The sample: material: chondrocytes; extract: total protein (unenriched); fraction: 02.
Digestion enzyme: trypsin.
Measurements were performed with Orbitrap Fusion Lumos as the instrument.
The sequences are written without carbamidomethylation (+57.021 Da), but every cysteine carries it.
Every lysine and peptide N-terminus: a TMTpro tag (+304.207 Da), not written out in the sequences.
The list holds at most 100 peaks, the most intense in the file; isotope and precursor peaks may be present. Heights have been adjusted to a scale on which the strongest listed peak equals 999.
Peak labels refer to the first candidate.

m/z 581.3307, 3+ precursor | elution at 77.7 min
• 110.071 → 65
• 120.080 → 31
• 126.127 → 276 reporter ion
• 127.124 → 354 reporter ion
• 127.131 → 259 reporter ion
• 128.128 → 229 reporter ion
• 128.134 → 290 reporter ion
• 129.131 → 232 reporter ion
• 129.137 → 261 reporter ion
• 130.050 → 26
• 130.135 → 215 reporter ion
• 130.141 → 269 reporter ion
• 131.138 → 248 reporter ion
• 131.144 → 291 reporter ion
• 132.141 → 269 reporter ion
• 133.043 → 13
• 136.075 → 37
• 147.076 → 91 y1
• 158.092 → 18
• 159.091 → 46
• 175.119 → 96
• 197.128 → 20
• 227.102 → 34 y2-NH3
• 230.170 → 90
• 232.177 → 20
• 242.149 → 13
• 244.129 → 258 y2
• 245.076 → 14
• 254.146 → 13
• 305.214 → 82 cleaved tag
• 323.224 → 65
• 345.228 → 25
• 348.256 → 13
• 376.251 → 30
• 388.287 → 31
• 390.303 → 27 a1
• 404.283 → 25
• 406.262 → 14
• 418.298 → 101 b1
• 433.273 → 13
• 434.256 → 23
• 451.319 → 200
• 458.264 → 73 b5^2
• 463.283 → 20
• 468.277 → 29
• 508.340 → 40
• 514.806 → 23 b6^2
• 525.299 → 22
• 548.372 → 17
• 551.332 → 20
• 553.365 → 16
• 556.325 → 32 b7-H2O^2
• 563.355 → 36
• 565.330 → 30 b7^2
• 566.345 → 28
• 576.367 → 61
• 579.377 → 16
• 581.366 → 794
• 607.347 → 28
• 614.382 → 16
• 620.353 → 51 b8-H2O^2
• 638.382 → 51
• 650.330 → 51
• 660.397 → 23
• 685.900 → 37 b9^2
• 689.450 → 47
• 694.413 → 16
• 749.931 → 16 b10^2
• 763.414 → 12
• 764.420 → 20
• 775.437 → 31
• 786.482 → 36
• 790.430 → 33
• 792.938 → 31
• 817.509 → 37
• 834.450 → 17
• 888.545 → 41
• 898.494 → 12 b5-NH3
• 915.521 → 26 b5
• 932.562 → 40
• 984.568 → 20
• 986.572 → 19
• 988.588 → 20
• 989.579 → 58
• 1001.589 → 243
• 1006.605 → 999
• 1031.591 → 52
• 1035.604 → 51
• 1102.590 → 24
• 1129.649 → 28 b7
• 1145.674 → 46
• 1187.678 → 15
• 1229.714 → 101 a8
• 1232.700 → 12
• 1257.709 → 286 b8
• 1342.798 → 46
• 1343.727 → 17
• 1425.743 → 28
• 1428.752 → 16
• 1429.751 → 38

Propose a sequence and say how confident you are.
LRPEDITQIQPQ
Confidence: 99%
Competing matches: none

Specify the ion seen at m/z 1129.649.
Ion b7 is the peak at m/z 1129.649: the first 7 residues (LRPEDIT), charge 1+.